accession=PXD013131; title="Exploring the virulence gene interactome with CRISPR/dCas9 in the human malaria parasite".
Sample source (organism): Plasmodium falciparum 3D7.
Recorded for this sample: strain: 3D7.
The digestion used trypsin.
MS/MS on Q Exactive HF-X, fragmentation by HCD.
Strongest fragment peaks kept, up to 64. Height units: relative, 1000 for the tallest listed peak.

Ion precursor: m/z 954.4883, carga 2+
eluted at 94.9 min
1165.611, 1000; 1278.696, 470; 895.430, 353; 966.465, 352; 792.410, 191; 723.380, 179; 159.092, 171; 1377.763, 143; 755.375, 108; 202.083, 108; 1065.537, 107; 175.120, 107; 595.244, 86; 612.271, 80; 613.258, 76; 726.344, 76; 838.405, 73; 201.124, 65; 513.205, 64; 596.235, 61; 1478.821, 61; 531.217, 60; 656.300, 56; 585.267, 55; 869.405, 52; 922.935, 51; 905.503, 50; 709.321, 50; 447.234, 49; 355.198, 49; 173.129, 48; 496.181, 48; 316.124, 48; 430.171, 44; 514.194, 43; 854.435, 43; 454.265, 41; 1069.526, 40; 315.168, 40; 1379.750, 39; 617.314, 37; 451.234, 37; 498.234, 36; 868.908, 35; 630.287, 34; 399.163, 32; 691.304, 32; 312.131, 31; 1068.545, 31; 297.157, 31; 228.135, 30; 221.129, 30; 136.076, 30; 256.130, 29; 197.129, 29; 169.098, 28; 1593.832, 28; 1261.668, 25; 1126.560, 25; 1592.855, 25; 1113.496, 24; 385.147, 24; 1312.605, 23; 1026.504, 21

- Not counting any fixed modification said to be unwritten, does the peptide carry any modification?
  No, there is none to report.

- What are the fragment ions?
  y9 at 1165.611, y10 at 1278.696, y6 at 792.410, y11 at 1377.763, b2 at 202.083, y1 at 175.120, b6-H2O at 612.271, b6-NH3 at 613.258, b7-NH3 at 726.344, TV internal at 201.124, b5-H2O at 513.205, y12 at 1478.821, b5 at 531.217, y7 at 905.503, TV-CO internal at 173.129, b3 at 316.124, b4 at 430.171, b5-NH3 at 514.194, NTV internal at 315.168, y3 at 451.234, b6 at 630.287, NTV-H2O internal at 297.157, imm(Y) at 136.076, y10-NH3 at 1261.668, y13 at 1592.855

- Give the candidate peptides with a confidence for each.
  NSNNTVLPYLPMLFER
How sure: secure

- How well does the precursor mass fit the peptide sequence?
  Since the calculated m/z is 954.4878, the error works out to +0.5 ppm.